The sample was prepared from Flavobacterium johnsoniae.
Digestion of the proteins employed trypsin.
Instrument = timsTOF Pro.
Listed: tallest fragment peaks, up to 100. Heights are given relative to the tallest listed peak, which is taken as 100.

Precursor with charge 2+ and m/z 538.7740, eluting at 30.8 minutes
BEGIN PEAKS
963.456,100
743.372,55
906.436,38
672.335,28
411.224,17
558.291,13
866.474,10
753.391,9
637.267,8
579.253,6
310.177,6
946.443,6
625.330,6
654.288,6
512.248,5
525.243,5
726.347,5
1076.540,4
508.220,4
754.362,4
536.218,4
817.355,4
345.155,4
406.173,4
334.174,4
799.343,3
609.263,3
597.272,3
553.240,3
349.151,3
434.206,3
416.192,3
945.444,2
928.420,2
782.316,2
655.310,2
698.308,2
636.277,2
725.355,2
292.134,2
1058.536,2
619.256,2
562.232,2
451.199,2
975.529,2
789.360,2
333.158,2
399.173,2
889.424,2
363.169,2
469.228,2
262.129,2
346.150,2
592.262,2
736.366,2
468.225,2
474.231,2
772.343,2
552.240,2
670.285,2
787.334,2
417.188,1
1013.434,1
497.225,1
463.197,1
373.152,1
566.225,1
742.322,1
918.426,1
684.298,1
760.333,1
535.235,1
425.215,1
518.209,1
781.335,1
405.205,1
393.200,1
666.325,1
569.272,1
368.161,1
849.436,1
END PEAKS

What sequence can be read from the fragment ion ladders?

The neutral mass of the precursor (m/z 538.7740, 2+) is 1075.533 Da.

The y series is read from the C-terminus and starts from water plus a proton (19.018):
y2 310.177: +291.159 = possibly K + Y (order not shown)
y3 411.224: +101.047 = T
y4 558.291: +147.067 = F
y5 672.335: +114.044 = N
y6 743.372: +71.037 = A
y7 906.436: +163.064 = Y
y8 963.456: +57.020 = G
Spacing between the final y ion and MH+: 113.08 = L/I

Reading from the N-terminal end, the b series starts at a proton (1.007):
b? 334.174: +333.167 = possibly F + W (order not shown)
b? 666.325: +332.151 = residues left unassigned
The gap from the last b ion to the whole peptide (MH+, less water) is 392.21, which corresponds to residues left unassigned

What the steps support is LGYANFT<gap 291.159>; they leave the rest open. Each L may be isoleucine.

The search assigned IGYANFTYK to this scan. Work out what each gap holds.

- YK: calculated 291.158, observed 291.159
Calculated mass 1075.534 Da; observed 1075.533 Da.

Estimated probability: 0.99
Peak labels: 310.177: y2 | 333.158: internal ANF | 334.174: b3 | 345.155: internal NFT-H2O | 349.151: internal YAN | 363.169: internal NFT | 406.173: internal GYAN | 411.224: y3 | 434.206: internal ANFT | 558.291: y4 | 655.310: y5-NH3 | 666.325: b6 | 672.335: y5 | 725.355: y6-H2O | 726.347: y6-NH3 | 743.372: y6 | 906.436: y7 | 945.444: y8-H2O | 963.456: y8 | 1076.540: prec